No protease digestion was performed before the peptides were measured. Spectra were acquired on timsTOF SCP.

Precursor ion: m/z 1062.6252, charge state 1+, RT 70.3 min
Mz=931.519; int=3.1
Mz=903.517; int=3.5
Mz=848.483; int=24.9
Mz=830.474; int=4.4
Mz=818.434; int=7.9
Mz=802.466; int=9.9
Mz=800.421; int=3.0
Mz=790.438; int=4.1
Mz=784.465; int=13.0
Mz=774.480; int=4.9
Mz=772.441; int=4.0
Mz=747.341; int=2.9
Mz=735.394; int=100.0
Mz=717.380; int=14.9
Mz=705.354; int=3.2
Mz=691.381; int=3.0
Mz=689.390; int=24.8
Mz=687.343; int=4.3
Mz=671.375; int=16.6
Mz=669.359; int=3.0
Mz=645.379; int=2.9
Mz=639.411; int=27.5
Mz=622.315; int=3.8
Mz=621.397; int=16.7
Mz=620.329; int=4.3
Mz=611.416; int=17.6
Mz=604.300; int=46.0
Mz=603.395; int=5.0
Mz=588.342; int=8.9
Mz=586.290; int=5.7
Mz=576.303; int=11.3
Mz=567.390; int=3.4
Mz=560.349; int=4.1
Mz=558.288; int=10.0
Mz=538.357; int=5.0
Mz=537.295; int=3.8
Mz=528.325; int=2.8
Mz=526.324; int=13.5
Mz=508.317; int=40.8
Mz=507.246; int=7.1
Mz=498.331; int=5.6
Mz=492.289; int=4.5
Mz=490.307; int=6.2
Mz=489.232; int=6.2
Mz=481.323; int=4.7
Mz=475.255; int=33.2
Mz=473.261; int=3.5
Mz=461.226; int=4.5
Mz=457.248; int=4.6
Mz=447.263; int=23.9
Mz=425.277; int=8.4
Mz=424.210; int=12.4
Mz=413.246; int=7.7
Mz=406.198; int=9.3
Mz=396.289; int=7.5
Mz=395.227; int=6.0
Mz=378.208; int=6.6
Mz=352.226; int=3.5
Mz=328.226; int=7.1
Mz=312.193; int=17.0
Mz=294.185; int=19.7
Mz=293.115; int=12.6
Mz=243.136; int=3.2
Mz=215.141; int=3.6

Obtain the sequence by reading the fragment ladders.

For the precursor at m/z 1062.6252 in charge state 1+, the neutral mass is 1061.618 Da.

y ladder from the C-terminus, baseline water + proton = 19.018:
y ion 424.210: +405.192 = a gap of unknown composition
y ion 537.295: +113.085 = L/I
y ion 735.394: +198.099 = a gap that fits P + T (order open)
y ion 848.483: +113.089 = L/I
Gap between the last y ion and the whole peptide (MH+): 214.14 = a gap that fits L/I + T (order open)

Starting from a proton (1.007), the b series reads from the N-terminus:
b2 215.141: +214.134 = a gap that fits L/I + T (order open)
b3 328.226: +113.085 = L/I
b4 425.277: +97.051 = P
b5 526.324: +101.047 = T
b6 639.411: +113.087 = L/I
b7 802.466: +163.055 = Y
b8 931.519: +129.053 = E
The gap from the last b ion to the whole peptide (MH+, less water) is 113.10, which corresponds to L/I

The steps fix <214.134>LPTLYEL, where a mass stands for residues that they leave open. Leu and Ile weigh the same, so both are written L.

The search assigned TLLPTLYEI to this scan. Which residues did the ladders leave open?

TL weighs 214.132, for the gap of 214.134.
Calculated mass 1061.601 Da; observed 1061.618 Da.

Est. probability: 99%
Peaks accounted for:
215.141,b2
243.136,y2-H2O
293.115,int. YE
294.185,int. LPT-H2O
312.193,int. LPT
328.226,b3
378.208,int. TLY
406.198,y3-H2O
424.210,y3
425.277,b4
475.255,int. PTLY
498.331,a5
507.246,int. TLYE
508.317,b5-H2O
526.324,b5
537.295,y4
604.300,int. PTLYE
611.416,a6
620.329,y5-H2O
621.397,b6-H2O
639.411,b6
717.380,y6-H2O
735.394,y6
774.480,a7
784.465,b7-H2O
802.466,b7
830.474,y7-H2O
848.483,y7
903.517,a8
931.519,b8